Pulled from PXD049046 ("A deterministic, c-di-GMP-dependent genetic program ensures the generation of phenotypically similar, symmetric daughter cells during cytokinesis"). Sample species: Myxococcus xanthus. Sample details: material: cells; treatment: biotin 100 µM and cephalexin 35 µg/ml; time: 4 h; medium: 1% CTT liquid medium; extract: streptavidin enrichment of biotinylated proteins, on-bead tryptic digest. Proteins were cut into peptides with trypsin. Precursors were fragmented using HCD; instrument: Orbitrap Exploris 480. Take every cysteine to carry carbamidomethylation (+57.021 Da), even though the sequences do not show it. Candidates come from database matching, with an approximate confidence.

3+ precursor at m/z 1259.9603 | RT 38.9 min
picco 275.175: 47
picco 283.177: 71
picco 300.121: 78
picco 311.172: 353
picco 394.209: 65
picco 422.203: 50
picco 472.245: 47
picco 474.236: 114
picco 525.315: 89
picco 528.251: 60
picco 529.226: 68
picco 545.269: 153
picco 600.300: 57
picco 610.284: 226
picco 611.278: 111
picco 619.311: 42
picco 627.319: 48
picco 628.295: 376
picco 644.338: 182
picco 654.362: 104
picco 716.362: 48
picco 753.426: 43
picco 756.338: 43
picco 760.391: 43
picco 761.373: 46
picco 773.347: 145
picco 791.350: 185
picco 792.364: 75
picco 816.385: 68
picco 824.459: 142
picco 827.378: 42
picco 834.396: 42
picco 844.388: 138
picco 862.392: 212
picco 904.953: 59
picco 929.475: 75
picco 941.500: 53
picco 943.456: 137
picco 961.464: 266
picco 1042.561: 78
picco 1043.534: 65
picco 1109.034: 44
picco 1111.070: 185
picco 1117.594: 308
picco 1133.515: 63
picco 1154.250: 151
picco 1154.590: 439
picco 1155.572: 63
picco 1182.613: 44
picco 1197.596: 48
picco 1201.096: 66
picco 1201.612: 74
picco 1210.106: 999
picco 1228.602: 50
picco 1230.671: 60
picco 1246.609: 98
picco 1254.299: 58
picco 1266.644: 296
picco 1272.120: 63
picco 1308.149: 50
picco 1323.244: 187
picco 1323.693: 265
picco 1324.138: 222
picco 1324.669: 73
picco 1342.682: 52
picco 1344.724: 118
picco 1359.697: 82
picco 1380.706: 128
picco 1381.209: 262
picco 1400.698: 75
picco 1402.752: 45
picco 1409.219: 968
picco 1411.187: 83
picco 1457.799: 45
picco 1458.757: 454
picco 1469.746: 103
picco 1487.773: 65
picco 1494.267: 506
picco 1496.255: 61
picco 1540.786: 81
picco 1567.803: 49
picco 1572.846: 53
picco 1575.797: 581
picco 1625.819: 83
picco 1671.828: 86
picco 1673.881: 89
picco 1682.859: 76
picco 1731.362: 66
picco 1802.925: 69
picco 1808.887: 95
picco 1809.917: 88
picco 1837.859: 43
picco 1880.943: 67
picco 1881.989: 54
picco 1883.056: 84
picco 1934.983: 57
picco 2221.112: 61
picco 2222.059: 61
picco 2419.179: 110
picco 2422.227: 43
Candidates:
  TSEPNVYAVGDIIPTPMLAHMASAECVVAVEHIAGK 99%
Precursor mass error: +0.4 ppm
Intensity explained: 70%
Backbone bonds with an ion: 21 of 35
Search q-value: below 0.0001
Observed mass: 3776.859 Da
Order not shown by the fragments: T1-E3, P4-N5, P14-T15, P16-A19, S23-E25, C26-V28, H32-I33, A34-K36
What each peak is: 275.175 -> y3; 525.315 -> y5; 654.362 -> y6; 753.426 -> y7; 824.459 -> y8; 1182.613 -> y11; 1469.746 -> y14; 1540.786 -> y15; 1671.828 -> y16; 1808.887 -> y17; 904.953 -> y17(2+); 2221.112 -> y21; 1111.070 -> y21(2+); 2419.179 -> y23; 1210.106 -> y23(2+); 1266.644 -> y24(2+); 1380.706 -> y26(2+); 1409.219 -> y27(2+); 1458.757 -> y28(2+); 1494.267 -> y29(2+); 1575.797 -> y30(2+); 1154.250 -> y33(3+); 529.226 -> b5; 628.295 -> b6; 791.350 -> b7; 862.392 -> b8; 961.464 -> b9; 1133.515 -> b11; 1246.609 -> b12; 1359.697 -> b13; 1201.096 -> y23-H2O(2+); 1400.698 -> y27-NH3(2+); 300.121 -> b3-H2O; 610.284 -> b6-H2O; 611.278 -> b6-NH3; 773.347 -> b7-H2O; 844.388 -> b8-H2O; 943.456 -> b9-H2O; 1228.602 -> b12-H2O; 1880.943 -> b18-H2O; 600.300 -> a6; 1254.299 -> p-NH3(3+); 311.172 -> int PNV; 474.236 -> int PNVY; 644.338 -> int PNVYAV; 1154.590 -> y33(3+) M+1; 1381.209 -> y26(2+) M+1